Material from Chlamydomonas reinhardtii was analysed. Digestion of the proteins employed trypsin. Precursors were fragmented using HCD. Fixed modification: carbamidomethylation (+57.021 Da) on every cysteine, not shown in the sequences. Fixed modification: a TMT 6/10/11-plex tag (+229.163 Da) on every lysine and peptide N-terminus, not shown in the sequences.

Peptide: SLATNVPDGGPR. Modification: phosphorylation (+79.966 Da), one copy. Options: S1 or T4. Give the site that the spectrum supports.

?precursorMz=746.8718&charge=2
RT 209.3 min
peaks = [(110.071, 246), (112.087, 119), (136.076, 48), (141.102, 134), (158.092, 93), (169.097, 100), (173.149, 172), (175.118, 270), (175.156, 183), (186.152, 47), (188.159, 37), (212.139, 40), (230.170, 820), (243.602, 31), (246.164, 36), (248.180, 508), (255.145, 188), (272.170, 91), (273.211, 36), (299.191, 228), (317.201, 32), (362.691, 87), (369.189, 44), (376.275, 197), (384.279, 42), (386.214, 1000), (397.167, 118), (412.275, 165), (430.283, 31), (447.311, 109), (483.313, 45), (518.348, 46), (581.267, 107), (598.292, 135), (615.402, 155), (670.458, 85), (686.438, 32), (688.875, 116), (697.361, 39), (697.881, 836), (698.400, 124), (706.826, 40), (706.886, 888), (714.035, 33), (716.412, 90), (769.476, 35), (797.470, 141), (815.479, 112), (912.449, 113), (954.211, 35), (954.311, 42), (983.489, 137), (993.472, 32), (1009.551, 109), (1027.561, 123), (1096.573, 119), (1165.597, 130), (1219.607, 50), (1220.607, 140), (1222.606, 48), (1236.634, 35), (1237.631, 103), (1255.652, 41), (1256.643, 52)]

Position of the modification: S1. Written out: S[+79.9663]LATNVPDGGPR. Ion(s) b1 at 397.167, y10 at 983.489 and y11 at 1096.573: match for S1, no match for T4.

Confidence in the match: very strong, 99%
Fragment matches: 175.118 -> y1 +R, 272.170 -> y2 +P, 386.214 -> y4 +GG, 598.292 -> y6 +PD, 697.361 -> y7 +V, 912.449 -> y9 +TN, 983.489 -> y10 +A, 1096.573 -> y11 +L, 397.167 -> b1 +S[+79.9663], 158.092 -> y1-NH3, 255.145 -> y2-NH3, 369.189 -> y4-NH3, 581.267 -> y6-NH3, 412.275 -> b2-H3PO4, 483.313 -> b3-H3PO4, 698.400 -> b5-H3PO4, 797.470 -> b6-H3PO4, 1009.551 -> b8-H3PO4, 697.881 -> prec-H3PO4^2, 112.087 -> immonium R-NH3, 230.170 -> whole tag